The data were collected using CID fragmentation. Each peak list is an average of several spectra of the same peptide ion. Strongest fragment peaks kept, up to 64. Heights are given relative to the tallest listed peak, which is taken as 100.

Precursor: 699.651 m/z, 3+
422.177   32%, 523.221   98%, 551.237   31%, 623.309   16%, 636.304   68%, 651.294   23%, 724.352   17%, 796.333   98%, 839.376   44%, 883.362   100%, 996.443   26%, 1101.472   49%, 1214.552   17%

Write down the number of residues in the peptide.
The peptide has 18 residues.

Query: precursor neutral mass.
2095.931 Da, from (m/z − 1.00728) × 3.

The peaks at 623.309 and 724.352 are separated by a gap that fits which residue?
With a residue mass of 101.048, threonine (T) matches the gap of 101.043.

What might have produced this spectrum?
DGHISLTDFDLSC(cam)LTSC(cam)R
Reliability: secure, 99%

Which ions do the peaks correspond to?
m/z 422.177: y3+ +SC(cam)R
m/z 523.221: y4+ +T
m/z 636.304: y5+ +L
m/z 796.333: y6+ +C(cam)
m/z 883.362: y7+ +S
m/z 996.443: y8+ +L
m/z 623.309: b6+
m/z 724.352: b7+ +T
m/z 839.376: b8+ +D
m/z 1101.472: b10+ +FD
m/z 551.237: b10++
m/z 1214.552: b11+ +L
m/z 651.294: b12++ +S